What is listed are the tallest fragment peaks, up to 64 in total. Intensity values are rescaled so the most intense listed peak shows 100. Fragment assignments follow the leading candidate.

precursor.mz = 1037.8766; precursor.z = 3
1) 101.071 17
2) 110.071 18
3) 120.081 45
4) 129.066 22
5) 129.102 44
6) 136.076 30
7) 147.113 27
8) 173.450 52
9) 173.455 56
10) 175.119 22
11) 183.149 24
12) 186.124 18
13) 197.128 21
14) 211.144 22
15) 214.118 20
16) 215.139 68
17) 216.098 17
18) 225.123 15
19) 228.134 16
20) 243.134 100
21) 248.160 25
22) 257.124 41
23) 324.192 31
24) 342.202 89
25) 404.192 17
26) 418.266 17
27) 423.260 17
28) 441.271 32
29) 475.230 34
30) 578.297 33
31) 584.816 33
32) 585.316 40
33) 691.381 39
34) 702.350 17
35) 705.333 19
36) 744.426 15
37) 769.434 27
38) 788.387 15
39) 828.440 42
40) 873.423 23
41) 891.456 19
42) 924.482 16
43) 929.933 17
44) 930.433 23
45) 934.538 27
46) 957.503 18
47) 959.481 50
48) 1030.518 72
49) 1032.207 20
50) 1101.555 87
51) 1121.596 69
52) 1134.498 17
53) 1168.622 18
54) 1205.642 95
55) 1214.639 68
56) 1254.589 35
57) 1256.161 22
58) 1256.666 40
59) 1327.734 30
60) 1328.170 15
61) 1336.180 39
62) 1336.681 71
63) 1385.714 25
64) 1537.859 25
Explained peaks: 147.113 [y1 +K] | 248.160 [y2 +T] | 418.266 [y4 +GI] | 578.297 [y5 +C(+57.02)] | 691.381 [y6 +L] | 828.440 [y7 +H] | 959.481 [y8 +M] | 1030.518 [y9 +A] | 1101.555 [y10 +A] | 1214.639 [y11 +L] | 1327.734 [y12 +L] | 1537.859 [y14 +PL] | 769.434 [y14^2+] | 1121.596 [y20^2+] | 1205.642 [y22^2+ +PA] | 1256.161 [y23^2+ +T] | 1336.180 [y24^2+ +C(+57.02)] | 1385.714 [y25^2+ +V] | 243.134 [b2 +EI] | 342.202 [b3 +V] | 441.271 [b4 +V] | 702.350 [b6 +C(+57.02)T] | 129.102 [y1-H2O] | 225.123 [b2-H2O] | 324.192 [b3-H2O] | 423.260 [b4-H2O] | 215.139 [a2] | 1032.207 [precursor-NH3^3+] | 183.149 [internal PL-CO] | 211.144 [internal PL] | 228.134 [internal LN] | 705.333 [internal PHNELN] | 110.071 [immonium H] | 1256.666 [y23^2+ 13C] | 1336.681 [y24^2+ 13C]
Proposed sequence: EIVVC(+57.02)TPAPHNELNPLLLAAMHLC(+57.02)GITK (confidence 99%)
Calculated mass: 3110.6079 Da
Mass error: +0.0 ppm
Intensity explained: 66%
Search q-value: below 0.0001
Source protein: Histidinol dehydrogenase (hisD, A0AA86DYF8)
Residues: 156-183
Measured neutral mass: 3110.608 Da
Order not fixed by the main ion series: E1-I2, P7-A8, P9-N14, P15-L16, G25-I26

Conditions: Organisms in this study: Sulfurospirillum multivorans and Sulfurospirillum cavolei NBRC 109482. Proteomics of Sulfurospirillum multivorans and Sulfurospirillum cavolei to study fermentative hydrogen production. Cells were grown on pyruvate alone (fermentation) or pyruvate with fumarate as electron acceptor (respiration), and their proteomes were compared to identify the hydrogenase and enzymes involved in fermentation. Experimental condition: material: cells; extract: crude extract, short SDS gel cleanup. Digestion: trypsin. Fragmentation by HCD; spectra measured on Orbitrap Fusion.